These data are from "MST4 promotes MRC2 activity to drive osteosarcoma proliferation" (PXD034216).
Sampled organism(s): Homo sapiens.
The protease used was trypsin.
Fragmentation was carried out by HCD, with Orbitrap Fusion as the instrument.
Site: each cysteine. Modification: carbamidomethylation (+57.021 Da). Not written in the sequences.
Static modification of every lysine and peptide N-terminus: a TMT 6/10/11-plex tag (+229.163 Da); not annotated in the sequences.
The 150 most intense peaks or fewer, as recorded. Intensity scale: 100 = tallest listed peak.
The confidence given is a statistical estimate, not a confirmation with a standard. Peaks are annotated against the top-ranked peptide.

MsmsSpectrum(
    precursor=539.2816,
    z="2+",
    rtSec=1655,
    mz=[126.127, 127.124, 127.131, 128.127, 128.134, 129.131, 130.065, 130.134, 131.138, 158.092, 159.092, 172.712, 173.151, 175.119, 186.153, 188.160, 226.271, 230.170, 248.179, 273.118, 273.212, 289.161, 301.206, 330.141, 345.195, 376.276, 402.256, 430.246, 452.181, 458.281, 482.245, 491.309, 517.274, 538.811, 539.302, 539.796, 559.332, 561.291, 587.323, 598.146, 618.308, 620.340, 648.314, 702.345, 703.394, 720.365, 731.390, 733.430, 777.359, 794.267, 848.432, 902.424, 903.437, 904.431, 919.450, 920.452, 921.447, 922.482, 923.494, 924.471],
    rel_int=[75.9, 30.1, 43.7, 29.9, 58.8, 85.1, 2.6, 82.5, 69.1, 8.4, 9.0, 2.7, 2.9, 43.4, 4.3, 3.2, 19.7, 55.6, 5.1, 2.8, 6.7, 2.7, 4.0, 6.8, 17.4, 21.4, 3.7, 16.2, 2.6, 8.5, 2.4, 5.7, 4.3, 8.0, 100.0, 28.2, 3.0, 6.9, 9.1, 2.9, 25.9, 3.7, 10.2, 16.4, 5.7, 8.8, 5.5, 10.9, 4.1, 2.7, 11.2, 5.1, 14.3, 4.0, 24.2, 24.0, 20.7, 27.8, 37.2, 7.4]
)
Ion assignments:
- y1 +R, 175.119
- y5, 517.274
- y6 +M, 648.314
- y7 +E, 777.359
- b1 +A, 301.206
- b2 +E, 430.246
- b3 +M, 561.291
- b4 +G, 618.308
- b5 +L, 731.390
- b7 +GD, 903.437
- y1-NH3, 158.092
- y2-NH3, 273.118
- y3-NH3, 330.141
- a1, 273.212
- a2, 402.256
- a5, 703.394
- tag ion, 230.170
- reporter ion, 126.127
- reporter ion, 127.124
- reporter ion, 127.131
- reporter ion, 128.127
- reporter ion, 128.134
- reporter ion, 129.131
- reporter ion, 130.134
- reporter ion, 131.138
Best hit: AEMGLGDR (secure, 99%)
Chemical formula: C41[13C]4H77N12[15N]O15S | Error: -0.1 ppm | Matched intensity: 60% | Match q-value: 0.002